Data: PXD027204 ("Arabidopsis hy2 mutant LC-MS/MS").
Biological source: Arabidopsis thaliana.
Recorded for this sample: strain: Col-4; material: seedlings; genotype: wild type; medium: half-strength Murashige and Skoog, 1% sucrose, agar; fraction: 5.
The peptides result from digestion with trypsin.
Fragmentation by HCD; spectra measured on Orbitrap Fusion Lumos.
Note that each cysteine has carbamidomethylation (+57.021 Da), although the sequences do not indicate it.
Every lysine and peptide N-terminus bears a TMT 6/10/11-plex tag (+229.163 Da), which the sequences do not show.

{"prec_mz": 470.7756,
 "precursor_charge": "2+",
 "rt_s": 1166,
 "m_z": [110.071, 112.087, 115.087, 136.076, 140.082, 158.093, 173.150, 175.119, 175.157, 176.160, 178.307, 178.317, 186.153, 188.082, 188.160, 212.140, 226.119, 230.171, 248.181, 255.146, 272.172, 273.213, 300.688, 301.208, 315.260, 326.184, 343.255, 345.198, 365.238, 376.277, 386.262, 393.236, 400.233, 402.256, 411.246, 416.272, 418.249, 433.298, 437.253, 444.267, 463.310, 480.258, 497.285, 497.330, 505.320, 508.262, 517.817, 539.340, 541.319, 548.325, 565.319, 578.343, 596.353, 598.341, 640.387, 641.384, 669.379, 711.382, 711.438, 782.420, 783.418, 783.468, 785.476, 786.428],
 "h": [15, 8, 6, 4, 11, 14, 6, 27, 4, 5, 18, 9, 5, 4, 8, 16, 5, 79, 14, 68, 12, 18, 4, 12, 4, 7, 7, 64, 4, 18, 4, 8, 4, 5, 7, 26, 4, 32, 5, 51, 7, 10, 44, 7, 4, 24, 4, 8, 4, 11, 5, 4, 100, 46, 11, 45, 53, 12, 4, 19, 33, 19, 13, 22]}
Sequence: DVPGAPR (0.99)
Modifications: only the fixed ones | Elemental formula: C38[13C]4H70N11[15N]O12 | Calculated mass: 939.5341 Da | Bond coverage: 6 of 6 | Measured neutral mass: 939.537 Da | Order taken from the database: none
Peaks accounted for: 175.119 (y1 +R) | 272.172 (y2 +P) | 400.233 (y4 +GA) | 497.285 (y5 +P) | 596.353 (y6 +V) | 345.198 (b1 +D) | 444.267 (b2 +V) | 541.319 (b3 +P) | 598.341 (b4 +G) | 669.379 (b5 +A) | 158.093 (y1-NH3) | 255.146 (y2-NH3) | 326.184 (y3-NH3) | 480.258 (y5-NH3) | 416.272 (a2) | 641.384 (a5) | 226.119 (internal PGA) | 112.087 (imm(R-NH3)) | 230.171 (tag ion)